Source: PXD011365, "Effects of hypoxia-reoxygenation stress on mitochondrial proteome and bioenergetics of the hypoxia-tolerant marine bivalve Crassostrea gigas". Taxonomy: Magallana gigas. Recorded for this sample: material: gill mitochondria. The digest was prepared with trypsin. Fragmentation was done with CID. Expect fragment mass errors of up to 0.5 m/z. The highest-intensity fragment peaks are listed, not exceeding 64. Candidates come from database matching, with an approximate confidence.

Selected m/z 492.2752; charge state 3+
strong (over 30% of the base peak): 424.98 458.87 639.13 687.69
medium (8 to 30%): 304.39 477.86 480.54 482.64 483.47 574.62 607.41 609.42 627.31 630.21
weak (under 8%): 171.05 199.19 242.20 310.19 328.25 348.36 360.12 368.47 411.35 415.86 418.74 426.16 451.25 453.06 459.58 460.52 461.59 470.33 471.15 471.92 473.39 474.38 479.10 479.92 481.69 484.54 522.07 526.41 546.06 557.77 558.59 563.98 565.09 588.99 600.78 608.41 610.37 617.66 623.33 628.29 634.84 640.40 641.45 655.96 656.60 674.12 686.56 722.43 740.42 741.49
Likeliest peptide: TPEGIEIKPVYTK
Confidence in the match: confident, 99%
Molecular formula: C68H111N15O21 | Calculated monoisotopic mass: 1473.8079 Da | Mass error: -2.8 ppm | Share of listed intensity explained: 77% | Backbone bonds with an ion: 7 of 12 | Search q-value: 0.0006
Peaks accounted for:
- a2, 171.05
- b2, 199.19
- y5^2, 304.39
- b3-H2O, 310.19
- y6^2, 368.47
- y7^2, 424.98
- y12^3, 458.87
- y8-H2O^2, 480.54
- y9^2, 546.06
- y10^2, 574.62
- y5, 607.41
- y5 13C, 608.41
- b6-H2O, 609.42
- b6-H2O 13C, 610.37
- b6, 627.31
- b6 13C, 628.29
- y11-H2O^2 or y11-NH3^2, 630.21
- y11^2, 639.13
- y12^2, 687.69
- b7-H2O, 722.43
- b7, 740.42
- b7 13C, 741.49